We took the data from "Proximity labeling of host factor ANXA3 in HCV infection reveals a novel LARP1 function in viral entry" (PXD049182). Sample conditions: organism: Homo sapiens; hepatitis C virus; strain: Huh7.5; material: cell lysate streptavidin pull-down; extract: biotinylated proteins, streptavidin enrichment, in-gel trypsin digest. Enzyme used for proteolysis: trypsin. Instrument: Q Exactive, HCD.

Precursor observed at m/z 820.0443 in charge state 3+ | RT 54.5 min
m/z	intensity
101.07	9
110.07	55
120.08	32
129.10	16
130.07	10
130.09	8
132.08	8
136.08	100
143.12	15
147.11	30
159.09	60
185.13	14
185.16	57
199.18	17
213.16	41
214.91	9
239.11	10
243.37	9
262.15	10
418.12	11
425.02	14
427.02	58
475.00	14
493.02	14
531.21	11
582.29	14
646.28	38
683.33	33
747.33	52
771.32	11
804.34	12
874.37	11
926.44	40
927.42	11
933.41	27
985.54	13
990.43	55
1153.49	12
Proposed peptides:
1. LVSSPC(+57.02)C(+57.02)IVTSTYGWTANM(+15.99)ER(+10.01), 90%
Calculated mass: 2457.1002 Da
Precursor error: +4.4 ppm
Explained intensity: 60%
Neutral mass: 2457.111 Da
Stretches of unproven order: L1-V2, S3-C7, I8-T12, A17-E20
Fragment matches: 136.08: imm. Y, 159.09: imm. W, 185.13: y1, 185.16: a2, 213.16: b2, 418.12: internal PC(+57.02)C(+57.02), 531.21: internal PC(+57.02)C(+57.02)I, 582.29: y5-CH4SO, 646.28: y5, 683.33: y6-CH4SO, 747.33: y6, 804.34: b7, 926.44: y8-CH4SO, 933.41: y7, 990.43: y8, 1153.49: y9